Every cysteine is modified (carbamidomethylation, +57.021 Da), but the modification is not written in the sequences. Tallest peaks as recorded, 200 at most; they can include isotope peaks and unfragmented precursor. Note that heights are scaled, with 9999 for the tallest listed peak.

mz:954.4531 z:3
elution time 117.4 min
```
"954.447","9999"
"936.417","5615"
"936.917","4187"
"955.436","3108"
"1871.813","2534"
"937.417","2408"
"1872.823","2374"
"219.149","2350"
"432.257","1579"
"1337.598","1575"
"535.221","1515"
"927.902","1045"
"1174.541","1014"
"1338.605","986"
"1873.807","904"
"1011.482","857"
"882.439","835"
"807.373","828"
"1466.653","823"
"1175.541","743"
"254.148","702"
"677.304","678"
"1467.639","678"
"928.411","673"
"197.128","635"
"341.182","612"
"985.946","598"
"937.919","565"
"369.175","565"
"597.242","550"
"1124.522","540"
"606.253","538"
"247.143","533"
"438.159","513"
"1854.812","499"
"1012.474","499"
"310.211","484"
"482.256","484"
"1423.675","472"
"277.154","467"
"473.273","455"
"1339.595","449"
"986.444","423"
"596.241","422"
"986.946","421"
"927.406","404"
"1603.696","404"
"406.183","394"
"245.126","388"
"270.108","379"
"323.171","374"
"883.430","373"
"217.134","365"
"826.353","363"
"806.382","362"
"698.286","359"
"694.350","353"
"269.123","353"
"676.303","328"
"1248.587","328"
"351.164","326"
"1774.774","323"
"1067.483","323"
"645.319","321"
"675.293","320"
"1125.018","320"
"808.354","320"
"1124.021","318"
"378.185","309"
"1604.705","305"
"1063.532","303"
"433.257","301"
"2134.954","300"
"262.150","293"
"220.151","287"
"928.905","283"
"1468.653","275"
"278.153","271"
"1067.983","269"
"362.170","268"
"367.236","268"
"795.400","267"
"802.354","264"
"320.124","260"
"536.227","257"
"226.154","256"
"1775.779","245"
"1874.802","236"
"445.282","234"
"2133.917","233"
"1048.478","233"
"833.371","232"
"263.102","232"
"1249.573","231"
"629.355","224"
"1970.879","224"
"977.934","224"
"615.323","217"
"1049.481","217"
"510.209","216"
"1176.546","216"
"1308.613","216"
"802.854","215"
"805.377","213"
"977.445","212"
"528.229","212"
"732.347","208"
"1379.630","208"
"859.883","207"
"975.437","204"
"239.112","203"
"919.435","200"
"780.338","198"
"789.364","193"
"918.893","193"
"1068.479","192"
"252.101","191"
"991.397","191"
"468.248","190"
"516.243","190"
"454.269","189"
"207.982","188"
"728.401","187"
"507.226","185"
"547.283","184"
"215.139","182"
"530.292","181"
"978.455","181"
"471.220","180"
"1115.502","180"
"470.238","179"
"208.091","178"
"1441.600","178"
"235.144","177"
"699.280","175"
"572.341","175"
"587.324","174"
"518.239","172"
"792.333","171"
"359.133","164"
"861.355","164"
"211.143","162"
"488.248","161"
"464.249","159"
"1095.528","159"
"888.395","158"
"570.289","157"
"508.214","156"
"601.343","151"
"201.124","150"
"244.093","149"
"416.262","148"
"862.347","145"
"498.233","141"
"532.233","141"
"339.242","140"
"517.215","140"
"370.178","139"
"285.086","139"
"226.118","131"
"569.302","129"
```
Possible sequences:
- VFDGPVLYVPGNHEYYESTFDAVSR	0.99
Molecular formula: C132H185N31O41 | Theoretical neutral mass: 2860.3344 Da | Explained intensity: 67% | Backbone bonds with an ion: 19 of 24 | Neutral mass: 2860.337 Da
Peaks accounted for: 262.150 = y2+; 432.257 = y4+; 547.283 = y5+; 694.350 = y6+; 795.400 = y7+; 882.439 = y8+; 1011.482 = y9+; 1174.541 = y10+; 1337.598 = y11+; 1466.653 = y12+; 1603.696 = y13+; 802.354 = y13++; 1774.774 = y15+; 1871.813 = y16+; 936.417 = y16++; 1970.879 = y17+; 985.946 = y17++; 2133.917 = y18+; 1067.483 = y18++; 1124.021 = y19++; 247.143 = b2+; 362.170 = b3+; 516.243 = b5+; 615.323 = b6+; 728.401 = b7+; 245.126 = y2-NH3+; 1854.812 = y16-NH3+; 927.406 = y16-H2O++; 927.902 = y16-NH3++; 977.445 = y17-NH3++; 1115.502 = y19-NH3++; 498.233 = b5-H2O+; 219.149 = a2+; 488.248 = a5+; 954.447 = prec+++; 197.128 = internal PV; 254.148 = internal GPV; 263.102 = internal FD; 269.123 = internal PGN; 270.108 = internal DGP; 277.154 = internal LY; 310.211 = internal PVL; 320.124 = internal FDG; 367.236 = internal GPVL; 369.175 = internal DGPV; 406.183 = internal PGNH; 473.273 = internal PVLY; 572.341 = internal PVLYV; 698.286 = internal PGNHEY; 220.151 = a2+ iso1; 370.178 = internal DGPV iso1; 433.257 = y4+ iso1; 802.854 = y13++ iso1; 928.411 = y16-NH3++ iso1; 928.905 = y16-NH3++ iso2; 936.917 = y16++ iso1; 937.417 = y16++ iso2; 937.919 = y16++ iso3; 986.444 = y17++ iso1; 986.946 = y17++ iso2; 1067.983 = y18++ iso1; 1068.479 = y18++ iso2; 1124.522 = y19++ iso1; 1125.018 = y19++ iso2; 1175.541 = y10+ iso1; 1176.546 = y10+ iso2; 1338.605 = y11+ iso1; 1604.705 = y13+ iso1; 1775.779 = y15+ iso1; 1872.823 = y16+ iso1

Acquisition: Organism: Cupriavidus metallidurans CH34. Sample conditions: medium: Tris-buffered mineral salt medium with sodium gluconate. The digesting enzyme was trypsin. Precursors were fragmented using HCD; instrument: Orbitrap Exploris 480.